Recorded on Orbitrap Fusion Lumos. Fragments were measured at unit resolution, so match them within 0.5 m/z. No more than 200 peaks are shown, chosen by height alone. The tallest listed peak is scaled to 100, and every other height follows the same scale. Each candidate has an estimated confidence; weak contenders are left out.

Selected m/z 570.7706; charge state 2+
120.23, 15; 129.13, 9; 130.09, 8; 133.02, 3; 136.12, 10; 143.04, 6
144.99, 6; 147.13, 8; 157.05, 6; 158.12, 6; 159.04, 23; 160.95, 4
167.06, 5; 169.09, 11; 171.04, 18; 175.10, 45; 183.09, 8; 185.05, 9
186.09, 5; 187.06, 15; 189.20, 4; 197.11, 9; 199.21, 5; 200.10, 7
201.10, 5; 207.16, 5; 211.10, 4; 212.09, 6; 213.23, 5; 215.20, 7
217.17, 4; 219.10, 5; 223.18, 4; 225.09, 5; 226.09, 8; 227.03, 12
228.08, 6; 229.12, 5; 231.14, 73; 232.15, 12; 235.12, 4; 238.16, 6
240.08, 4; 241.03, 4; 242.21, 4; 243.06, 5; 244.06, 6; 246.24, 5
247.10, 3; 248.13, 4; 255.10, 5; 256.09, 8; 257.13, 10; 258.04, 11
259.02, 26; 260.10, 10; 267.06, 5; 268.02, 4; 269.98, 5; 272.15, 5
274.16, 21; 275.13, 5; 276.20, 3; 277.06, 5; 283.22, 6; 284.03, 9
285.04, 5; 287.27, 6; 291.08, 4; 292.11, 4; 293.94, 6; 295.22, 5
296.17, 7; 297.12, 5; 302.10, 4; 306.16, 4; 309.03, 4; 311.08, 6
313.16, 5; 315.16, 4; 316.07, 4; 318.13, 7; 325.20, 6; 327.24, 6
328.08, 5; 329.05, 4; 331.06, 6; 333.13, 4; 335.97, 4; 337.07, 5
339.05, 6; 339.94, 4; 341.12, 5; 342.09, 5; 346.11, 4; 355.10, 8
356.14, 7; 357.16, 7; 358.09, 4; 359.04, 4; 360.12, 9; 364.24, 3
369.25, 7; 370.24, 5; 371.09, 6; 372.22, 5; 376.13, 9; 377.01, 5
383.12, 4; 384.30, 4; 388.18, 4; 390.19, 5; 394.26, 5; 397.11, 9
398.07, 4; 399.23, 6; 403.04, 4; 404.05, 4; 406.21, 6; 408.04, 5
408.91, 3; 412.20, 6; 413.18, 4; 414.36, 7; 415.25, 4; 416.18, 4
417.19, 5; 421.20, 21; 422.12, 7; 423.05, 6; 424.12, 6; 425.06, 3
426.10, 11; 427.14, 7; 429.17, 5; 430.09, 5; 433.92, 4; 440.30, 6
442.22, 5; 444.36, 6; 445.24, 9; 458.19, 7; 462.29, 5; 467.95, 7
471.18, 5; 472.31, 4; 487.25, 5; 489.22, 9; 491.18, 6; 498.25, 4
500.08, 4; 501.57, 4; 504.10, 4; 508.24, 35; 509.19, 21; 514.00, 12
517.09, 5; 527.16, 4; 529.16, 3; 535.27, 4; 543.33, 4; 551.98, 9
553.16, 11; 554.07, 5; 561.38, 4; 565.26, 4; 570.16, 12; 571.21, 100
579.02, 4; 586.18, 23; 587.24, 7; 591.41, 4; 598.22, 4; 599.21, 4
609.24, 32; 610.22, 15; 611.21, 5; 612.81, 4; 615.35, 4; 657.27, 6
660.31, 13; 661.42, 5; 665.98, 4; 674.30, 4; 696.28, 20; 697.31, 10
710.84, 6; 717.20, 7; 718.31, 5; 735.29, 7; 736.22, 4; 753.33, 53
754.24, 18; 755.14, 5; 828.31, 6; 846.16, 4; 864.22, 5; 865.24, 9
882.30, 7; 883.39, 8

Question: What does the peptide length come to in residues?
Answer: It contains 10 residues.

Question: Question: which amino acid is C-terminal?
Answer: R, that is, arginine.

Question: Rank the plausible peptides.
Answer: [Ammonia-loss]-QFEGSTSFVR (confident)

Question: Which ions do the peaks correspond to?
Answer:
mz,ion
157.05,y1-18
175.10,y1
231.14,a2
256.09,y2-18
257.13,y2-17
259.02,b2
274.16,y2
360.12,a3
371.09,b3-17
388.18,b3
421.20,y3
422.12,y3 M+1
445.24,b4
508.24,y4
609.24,y5
610.22,y5 M+1
696.28,y6
697.31,y6 M+1
735.29,y7-18
736.22,y7-18 M+1
753.33,y7
754.24,y7 M+1
882.30,y8

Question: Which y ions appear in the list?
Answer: y1, y2, y3, y4, y5, y6, y7 and y8.

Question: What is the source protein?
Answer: Syntaxin-binding protein 6 (Stxbp6, Q8R3T5), residues 67 to 76.